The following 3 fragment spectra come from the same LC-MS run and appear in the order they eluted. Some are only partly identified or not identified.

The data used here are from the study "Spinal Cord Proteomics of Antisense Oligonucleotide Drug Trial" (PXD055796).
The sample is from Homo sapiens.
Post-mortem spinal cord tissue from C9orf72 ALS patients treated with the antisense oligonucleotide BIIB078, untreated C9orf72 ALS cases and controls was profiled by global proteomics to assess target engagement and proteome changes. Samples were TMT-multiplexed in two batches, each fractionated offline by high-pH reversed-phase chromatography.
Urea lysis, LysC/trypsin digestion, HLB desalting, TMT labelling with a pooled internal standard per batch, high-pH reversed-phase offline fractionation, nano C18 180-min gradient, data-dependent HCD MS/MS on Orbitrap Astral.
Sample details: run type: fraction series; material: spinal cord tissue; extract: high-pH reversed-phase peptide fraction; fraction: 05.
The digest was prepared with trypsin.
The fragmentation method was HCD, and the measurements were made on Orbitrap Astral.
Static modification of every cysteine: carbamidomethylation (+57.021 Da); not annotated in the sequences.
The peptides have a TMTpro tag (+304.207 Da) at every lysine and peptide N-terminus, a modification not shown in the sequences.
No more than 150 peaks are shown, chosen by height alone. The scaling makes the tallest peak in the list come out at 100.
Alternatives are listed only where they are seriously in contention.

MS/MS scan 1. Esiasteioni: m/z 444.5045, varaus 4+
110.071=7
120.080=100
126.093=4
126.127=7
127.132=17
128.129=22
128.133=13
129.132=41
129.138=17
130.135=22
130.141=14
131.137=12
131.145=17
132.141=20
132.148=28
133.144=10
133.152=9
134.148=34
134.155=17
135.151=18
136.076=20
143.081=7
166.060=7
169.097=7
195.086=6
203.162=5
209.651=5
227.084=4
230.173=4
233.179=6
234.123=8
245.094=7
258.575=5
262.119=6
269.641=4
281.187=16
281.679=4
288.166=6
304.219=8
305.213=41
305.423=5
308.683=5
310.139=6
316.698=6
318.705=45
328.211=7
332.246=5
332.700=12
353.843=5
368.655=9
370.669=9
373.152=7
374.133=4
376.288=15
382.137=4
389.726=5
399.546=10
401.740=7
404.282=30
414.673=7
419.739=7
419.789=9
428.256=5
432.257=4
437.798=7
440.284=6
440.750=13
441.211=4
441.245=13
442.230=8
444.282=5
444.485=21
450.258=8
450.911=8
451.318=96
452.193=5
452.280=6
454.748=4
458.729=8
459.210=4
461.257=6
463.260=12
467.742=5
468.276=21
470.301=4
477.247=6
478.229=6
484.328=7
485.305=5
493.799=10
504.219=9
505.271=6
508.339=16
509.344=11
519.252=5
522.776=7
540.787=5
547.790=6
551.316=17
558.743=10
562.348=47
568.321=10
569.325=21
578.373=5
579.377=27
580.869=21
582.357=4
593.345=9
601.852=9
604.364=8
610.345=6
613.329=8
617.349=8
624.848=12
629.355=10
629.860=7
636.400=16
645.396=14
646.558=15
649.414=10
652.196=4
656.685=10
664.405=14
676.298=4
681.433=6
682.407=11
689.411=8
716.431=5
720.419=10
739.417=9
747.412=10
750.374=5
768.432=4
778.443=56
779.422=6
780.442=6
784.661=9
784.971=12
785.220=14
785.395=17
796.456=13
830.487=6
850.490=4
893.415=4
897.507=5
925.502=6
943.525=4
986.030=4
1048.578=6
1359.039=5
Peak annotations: none made
Peptide matches: no confident match

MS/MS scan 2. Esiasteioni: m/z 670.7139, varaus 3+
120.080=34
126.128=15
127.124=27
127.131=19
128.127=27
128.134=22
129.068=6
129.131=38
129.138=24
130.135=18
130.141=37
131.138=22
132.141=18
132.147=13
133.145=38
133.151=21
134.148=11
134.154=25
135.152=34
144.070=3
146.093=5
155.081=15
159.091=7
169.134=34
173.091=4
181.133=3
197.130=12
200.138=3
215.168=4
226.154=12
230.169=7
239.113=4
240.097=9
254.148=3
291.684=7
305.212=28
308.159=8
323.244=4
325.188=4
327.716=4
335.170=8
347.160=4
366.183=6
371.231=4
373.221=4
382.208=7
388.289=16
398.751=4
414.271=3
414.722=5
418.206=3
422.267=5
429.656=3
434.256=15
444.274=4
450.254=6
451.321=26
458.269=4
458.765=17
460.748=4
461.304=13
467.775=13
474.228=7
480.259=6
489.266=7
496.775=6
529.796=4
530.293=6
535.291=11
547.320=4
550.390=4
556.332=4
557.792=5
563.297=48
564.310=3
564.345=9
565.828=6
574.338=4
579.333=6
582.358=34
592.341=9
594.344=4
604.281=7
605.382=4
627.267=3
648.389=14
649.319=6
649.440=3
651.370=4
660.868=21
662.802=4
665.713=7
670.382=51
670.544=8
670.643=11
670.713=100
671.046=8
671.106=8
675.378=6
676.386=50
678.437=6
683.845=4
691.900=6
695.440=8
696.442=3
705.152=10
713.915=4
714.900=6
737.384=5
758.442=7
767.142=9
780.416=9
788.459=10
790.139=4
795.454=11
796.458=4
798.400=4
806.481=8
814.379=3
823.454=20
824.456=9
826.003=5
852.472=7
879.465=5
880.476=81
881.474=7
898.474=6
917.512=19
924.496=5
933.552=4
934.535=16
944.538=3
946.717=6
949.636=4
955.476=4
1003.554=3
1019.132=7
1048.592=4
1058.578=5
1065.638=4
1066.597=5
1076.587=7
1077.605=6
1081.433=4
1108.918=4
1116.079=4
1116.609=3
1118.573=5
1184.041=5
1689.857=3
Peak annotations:
451.32: y1
582.36: y2
291.68: y2^2
695.44: y3
806.48: y4
934.54: y5
467.78: y5^2
565.83: y7^2
594.34: y8^2
434.26: b1
563.30: b2
676.39: b3
823.45: b4
880.48: b5
1076.59: b7
917.51: y5-NH3
780.42: y11-NH3^2
1058.58: b7-H2O
648.39: a3
795.45: a4
852.47: a5
670.71: precursor^3
155.08: internal-GP
169.13: internal-PV-CO
197.13: internal-PV
240.10: internal-QQ[Ammonia-loss]
254.15: internal-GPV
325.19: internal-PVQ
382.21: internal-GPVQ
120.08: imm. F
305.21: whole tag
126.13: reporter ion
127.12: reporter ion
127.13: reporter ion
128.13: reporter ion
128.13: reporter ion
129.13: reporter ion
129.14: reporter ion
130.14: reporter ion
130.14: reporter ion
131.14: reporter ion
132.14: reporter ion
132.15: reporter ion
133.15: reporter ion
133.15: reporter ion
134.15: reporter ion
134.15: reporter ion
135.15: reporter ion
671.05: precursor^3 13C
696.44: y3 13C
796.46: a4 13C
824.46: b4 13C
881.47: b5 13C
Peptide matches: {"EEIFGPVQQ[Ammonia-loss]IMK": "55%", "EEIFGPVQ[Ammonia-loss]QIMK": "15%"}
Too few site-determining ions to place the modification firmly.

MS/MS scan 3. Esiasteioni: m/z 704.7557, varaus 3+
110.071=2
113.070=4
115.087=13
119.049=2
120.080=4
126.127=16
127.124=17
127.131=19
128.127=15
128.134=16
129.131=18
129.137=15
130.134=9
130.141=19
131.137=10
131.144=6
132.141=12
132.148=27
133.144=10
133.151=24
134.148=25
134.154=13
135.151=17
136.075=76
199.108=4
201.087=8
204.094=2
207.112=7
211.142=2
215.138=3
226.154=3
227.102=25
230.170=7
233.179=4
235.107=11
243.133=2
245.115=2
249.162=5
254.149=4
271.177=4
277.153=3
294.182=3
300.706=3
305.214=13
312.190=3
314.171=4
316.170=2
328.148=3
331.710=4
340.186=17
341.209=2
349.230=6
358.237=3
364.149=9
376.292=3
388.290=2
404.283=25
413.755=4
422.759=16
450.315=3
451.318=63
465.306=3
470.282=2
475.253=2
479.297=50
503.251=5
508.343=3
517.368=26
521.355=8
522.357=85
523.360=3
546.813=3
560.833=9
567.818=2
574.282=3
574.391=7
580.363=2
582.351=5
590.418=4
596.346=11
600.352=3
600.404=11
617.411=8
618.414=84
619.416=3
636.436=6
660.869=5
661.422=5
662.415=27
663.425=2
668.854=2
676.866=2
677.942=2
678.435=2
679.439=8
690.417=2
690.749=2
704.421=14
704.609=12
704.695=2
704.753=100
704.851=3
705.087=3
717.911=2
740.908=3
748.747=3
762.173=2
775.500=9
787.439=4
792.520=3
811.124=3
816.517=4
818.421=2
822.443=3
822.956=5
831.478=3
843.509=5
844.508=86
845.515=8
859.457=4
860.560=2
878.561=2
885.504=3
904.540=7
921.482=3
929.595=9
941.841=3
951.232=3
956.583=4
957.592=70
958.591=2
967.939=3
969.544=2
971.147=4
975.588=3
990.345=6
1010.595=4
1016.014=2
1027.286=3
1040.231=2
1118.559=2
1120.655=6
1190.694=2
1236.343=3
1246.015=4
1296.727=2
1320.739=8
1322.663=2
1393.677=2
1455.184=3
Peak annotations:
451.32: y1
522.36: y2
679.44: y3
792.52: y4
404.28: b1
517.37: b2
618.41: b3
844.51: b5
957.59: b6
1120.66: b7
1320.74: b9
831.48: b12^2
662.42: y3-NH3
331.71: y3-NH3^2
775.50: y4-NH3
904.54: y5-NH3
975.59: y6-NH3
600.40: b3-H2O
787.44: b11-NH3^2
822.96: b12-NH3^2
376.29: a1
590.42: a3
816.52: a5
929.60: a6
704.75: precursor^3
199.11: internal-TP
201.09: internal-AE
207.11: internal-YA-CO
215.14: internal-LT
227.10: internal-PE
235.11: internal-YA
243.13: internal-EL
271.18: internal-LR[Deamidated]
277.15: internal-LY
294.18: internal-LTP-H2O
312.19: internal-LTP
314.17: internal-AEL
328.15: internal-TPE
340.19: internal-PEL
364.15: internal-YAE
503.25: internal-PELY
574.28: internal-PELYA
136.08: imm. Y
305.21: whole tag
126.13: reporter ion
127.12: reporter ion
127.13: reporter ion
128.13: reporter ion
128.13: reporter ion
129.13: reporter ion
129.14: reporter ion
130.13: reporter ion
130.14: reporter ion
131.14: reporter ion
131.14: reporter ion
132.14: reporter ion
132.15: reporter ion
133.14: reporter ion
133.15: reporter ion
134.15: reporter ion
134.15: reporter ion
135.15: reporter ion
523.36: y2 13C
619.42: b3 13C
705.09: precursor^3 13C
845.52: b5 13C
958.59: b6 13C
Peptide matches: {"VLTPELYAELR[Deamidated]AK": "90%"}